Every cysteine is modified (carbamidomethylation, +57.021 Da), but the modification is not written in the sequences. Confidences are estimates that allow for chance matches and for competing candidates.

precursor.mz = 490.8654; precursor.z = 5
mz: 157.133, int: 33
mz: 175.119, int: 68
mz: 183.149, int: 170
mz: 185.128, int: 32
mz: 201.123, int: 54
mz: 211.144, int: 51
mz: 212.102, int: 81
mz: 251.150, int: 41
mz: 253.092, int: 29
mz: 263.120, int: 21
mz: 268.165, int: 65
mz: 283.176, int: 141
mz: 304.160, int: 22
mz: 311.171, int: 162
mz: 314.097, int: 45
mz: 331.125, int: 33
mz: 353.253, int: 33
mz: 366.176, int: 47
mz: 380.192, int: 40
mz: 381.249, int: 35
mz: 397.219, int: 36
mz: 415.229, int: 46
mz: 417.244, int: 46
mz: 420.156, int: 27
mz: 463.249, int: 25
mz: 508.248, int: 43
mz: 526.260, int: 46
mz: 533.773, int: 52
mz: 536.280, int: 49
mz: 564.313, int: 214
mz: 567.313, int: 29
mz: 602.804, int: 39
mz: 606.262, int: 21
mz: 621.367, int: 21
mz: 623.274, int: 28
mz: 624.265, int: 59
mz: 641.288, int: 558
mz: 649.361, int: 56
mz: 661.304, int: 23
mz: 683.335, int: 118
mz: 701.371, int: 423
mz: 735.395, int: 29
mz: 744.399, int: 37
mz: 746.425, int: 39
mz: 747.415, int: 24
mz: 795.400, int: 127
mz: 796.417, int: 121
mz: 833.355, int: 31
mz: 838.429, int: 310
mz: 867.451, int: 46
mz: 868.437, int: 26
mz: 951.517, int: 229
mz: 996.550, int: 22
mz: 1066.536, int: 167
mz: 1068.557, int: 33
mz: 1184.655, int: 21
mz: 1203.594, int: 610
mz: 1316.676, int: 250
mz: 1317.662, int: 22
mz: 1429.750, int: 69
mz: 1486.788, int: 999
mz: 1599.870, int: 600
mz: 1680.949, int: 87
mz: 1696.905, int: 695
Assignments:
- 175.119: y1 +R
- 304.160: y2 +E
- 417.244: y3 +I
- 564.313: y4 +F
- 701.371: y5 +H
- 838.429: y6 +H
- 951.517: y7 +I
- 1066.536: y8 +D
- 533.773: y8^2+
- 1203.594: y9 +H
- 1316.676: y10 +L
- 1486.788: y12 +GL
- 1599.870: y13 +L
- 212.102: b3 +PGG
- 311.171: b4 +V
- 526.260: b6 +SQ
- 641.288: b7 +D
- 380.192: b5-H2O
- 508.248: b6-H2O
- 623.274: b7-H2O
- 624.265: b7-NH3
- 283.176: a4
- 183.149: int LP-CO
- 211.144: int LP
- 251.150: int LH
- 253.092: int HD
- 268.165: int PLG
- 331.125: int SQD
- 366.176: int LHD
- 381.249: int LPLG
Candidate: PGGVSQDLPLGLLHDIHHFIER
Confidence: almost certain, 99%
Not ruled out: none found
Chemical formula: C111H172N32O31
Intensity explained: 72%
Cleavages seen: 16 of 21
Observed mass: 2449.291 Da

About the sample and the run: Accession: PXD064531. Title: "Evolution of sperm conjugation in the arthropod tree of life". Sample details: organism: Cuerna striata; material: spermatostyles (pooled from several males); extract: SDS-PAGE gel slice, in-gel tryptic digest; fraction: gel slice 2. Proteolytic enzyme: trypsin. For these measurements the instrument was Orbitrap Fusion Lumos.